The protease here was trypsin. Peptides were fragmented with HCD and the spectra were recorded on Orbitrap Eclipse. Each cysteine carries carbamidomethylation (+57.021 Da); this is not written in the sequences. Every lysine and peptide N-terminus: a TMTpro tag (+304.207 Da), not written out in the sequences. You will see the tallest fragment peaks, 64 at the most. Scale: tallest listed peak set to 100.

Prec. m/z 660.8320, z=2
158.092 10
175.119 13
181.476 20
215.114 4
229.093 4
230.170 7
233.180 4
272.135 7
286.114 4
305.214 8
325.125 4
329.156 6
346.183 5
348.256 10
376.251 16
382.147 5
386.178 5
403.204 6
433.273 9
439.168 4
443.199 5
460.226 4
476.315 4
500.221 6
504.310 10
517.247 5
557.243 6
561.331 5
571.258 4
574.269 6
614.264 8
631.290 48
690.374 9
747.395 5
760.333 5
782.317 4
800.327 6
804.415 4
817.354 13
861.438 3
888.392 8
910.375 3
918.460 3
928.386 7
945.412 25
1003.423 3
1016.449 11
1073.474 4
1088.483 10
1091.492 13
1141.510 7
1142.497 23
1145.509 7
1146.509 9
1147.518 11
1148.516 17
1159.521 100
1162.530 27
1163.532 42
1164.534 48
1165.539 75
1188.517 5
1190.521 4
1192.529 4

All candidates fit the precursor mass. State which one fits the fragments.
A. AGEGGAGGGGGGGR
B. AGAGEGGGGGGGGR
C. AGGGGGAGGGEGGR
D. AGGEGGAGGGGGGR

The peptide is AGAGEGGGGGGGGR (B). Matching the b and y ions to the spectrum gives 14 for A, 20 for B, 5 for C and 12 for D.

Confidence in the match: confident
Peak labels:
| m/z | ion |
|---|---|
| 158.092 | y1-NH3 |
| 175.119 | y1 |
| 215.114 | y2-NH3 |
| 229.093 | int(GGGG) |
| 272.135 | y3-NH3 |
| 305.214 | whole tag |
| 329.156 | y4-NH3 |
| 346.183 | y4 |
| 348.256 | a1 |
| 376.251 | b1 |
| 386.178 | y5-NH3 |
| 403.204 | y5 |
| 433.273 | b2 |
| 443.199 | y6-NH3 |
| 460.226 | y6 |
| 476.315 | a3 |
| 500.221 | y7-NH3 |
| 504.310 | b3 |
| 517.247 | y7 |
| 557.243 | y8-NH3 |
| 561.331 | b4 |
| 574.269 | y8 |
| 614.264 | y9-NH3 |
| 631.290 | y9 |
| 690.374 | b5 |
| 747.395 | b6 |
| 760.333 | y10 |
| 800.327 | y11-NH3 |
| 804.415 | b7 |
| 817.354 | y11 |
| 861.438 | b8 |
| 888.392 | y12 |
| 918.460 | b9 |
| 928.386 | y13-NH3 |
| 945.412 | y13 |